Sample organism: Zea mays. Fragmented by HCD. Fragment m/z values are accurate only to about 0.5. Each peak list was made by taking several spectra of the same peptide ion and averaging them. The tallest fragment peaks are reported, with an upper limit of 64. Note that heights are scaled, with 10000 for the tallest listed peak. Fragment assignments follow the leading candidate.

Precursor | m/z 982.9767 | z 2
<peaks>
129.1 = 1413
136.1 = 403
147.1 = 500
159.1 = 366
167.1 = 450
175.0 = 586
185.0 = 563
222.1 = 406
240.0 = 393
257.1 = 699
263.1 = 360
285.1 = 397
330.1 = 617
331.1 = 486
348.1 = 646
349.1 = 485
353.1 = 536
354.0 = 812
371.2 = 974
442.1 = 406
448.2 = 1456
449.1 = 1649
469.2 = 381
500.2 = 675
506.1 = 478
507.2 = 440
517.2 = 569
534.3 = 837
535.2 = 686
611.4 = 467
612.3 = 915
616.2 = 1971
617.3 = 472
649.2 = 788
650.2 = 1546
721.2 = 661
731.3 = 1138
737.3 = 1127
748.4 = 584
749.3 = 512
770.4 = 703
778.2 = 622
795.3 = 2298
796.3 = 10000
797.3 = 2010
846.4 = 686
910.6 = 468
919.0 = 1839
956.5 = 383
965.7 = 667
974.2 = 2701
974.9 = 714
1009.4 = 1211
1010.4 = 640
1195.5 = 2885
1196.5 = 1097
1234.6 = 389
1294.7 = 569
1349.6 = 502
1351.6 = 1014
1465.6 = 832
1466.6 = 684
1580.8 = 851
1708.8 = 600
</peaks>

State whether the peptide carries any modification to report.
Nope.

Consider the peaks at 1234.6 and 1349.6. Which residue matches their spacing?
Here the gap is 115.0, a match for aspartate (D) with its residue mass of 115.0.

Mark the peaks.
175.0 (y1 +R), 371.2 (y3 +PV), 442.1 (y4 +A), 616.2 (y6 +SS), 731.3 (y7 +D), 1009.4 (y9 +YD), 1195.5 (y10 +W), 1294.7 (y11 +V), 1351.6 (y12 +G), 1465.6 (y13 +N), 1580.8 (y14 +D), 1708.8 (y15 +Q), 919.0 (y16(2+) +K), 500.2 (b4), 770.4 (b7 +NGV), 956.5 (b8 +W), 1234.6 (b10 +YD), 1349.6 (b11 +D), 353.1 (y3-18), 240.0 (b2-17), 974.2 (precursor-18(2+)), 136.1 (imm(Y)), 159.1 (imm(W)), 617.3 (y6+i), 1010.4 (y9+i), 1196.5 (y10+i), 1466.6 (y13+i)

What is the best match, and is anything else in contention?
KKQDNGVWYDDSSAPVR - 99%

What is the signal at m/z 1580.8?
The ion y14 accounts for m/z 1580.8: the last 14 residues (DNGVWYDDSSAPVR), charge 1+.

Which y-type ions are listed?
y1, y3, y4, y6, y7, y9, y10, y11, y12, y13, y14, y15 and y16.

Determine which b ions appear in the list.
b4, b7, b8, b10 and b11.